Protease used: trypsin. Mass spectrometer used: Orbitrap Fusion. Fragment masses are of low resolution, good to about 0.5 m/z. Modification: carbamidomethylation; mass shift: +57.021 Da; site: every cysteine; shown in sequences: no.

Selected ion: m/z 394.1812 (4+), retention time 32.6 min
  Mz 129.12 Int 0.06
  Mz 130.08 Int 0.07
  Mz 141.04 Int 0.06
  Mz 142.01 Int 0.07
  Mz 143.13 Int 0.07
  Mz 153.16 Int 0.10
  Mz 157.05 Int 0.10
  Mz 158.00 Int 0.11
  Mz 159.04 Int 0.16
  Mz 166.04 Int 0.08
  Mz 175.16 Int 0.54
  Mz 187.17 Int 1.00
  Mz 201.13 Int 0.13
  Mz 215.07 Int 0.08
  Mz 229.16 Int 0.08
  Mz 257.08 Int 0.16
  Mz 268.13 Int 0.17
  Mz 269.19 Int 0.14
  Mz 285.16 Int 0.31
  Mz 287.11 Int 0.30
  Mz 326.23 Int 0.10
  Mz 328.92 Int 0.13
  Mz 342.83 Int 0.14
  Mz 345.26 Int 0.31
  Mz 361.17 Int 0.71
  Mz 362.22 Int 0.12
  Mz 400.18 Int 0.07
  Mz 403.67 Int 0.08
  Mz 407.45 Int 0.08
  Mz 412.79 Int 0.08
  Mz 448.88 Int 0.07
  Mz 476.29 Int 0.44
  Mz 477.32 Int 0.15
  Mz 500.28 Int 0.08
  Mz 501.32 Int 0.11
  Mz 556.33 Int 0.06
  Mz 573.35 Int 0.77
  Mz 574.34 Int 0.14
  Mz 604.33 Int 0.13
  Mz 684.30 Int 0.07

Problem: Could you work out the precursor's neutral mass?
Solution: A neutral mass of 1572.696 Da follows from (m/z − 1.00728) × 4.

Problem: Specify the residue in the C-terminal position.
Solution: R, arginine.

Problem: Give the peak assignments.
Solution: 361.17 y3, 175.16 y1, 476.29 y12^3, 285.16 b2, 287.11 y2-NH3, 257.08 a2, 342.83 b5^2, 362.22 y3+i, 157.05 y1-H2O, 407.45 b6^2, 448.88 b7-H2O^2, 684.30 b5

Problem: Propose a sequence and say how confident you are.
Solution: FHFDHETGEIGER
Certainty: high, 99%
Other possibilities: none in contention